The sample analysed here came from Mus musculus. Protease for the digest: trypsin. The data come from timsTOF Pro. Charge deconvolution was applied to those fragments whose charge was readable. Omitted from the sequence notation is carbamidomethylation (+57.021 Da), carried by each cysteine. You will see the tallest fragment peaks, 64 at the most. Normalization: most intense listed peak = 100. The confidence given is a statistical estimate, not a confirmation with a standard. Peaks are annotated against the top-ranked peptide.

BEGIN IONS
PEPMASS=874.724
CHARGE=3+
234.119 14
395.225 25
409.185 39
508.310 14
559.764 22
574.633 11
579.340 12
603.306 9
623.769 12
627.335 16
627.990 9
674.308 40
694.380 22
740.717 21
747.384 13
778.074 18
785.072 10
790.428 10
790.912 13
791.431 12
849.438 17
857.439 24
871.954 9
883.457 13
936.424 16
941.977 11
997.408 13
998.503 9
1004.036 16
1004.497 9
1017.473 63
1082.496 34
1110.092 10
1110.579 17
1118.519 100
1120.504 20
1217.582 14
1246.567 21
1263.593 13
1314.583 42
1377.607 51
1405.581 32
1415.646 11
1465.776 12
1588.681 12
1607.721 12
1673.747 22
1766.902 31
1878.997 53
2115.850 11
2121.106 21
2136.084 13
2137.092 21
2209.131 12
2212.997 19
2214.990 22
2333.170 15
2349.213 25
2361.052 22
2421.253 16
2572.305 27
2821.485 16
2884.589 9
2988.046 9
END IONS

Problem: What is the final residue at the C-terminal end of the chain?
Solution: Lysine, written K.

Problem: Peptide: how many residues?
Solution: Number of residues: 21.

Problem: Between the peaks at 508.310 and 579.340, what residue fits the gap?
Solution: Gap of 71.030 observed, consistent with residue mass 71.037 for alanine (A).

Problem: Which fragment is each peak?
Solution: 234.12 is a2 | 395.23 is y3 | 409.19 is b3 | 508.31 is y4 | 559.76 is y9^2 | 579.34 is y5 | 674.31 is int PKDEGF | 694.38 is y6 | 857.44 is y7 | 1017.47 is y8 | 1082.50 is b9 | 1118.52 is y9 | 1217.58 is y10 | 1377.61 is y11 | 1405.58 is b11 | 1588.68 is b13-NH3 | 2361.05 is y19

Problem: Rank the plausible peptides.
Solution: {"NFFPKDEGFYCVTCYDALFTK": "secure"}

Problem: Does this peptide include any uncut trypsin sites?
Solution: 1; cleavage was missed after K5.

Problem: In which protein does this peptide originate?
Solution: Four and a half LIM domains 4 (Fhl4, Q8CDC8), residues 139 to 159.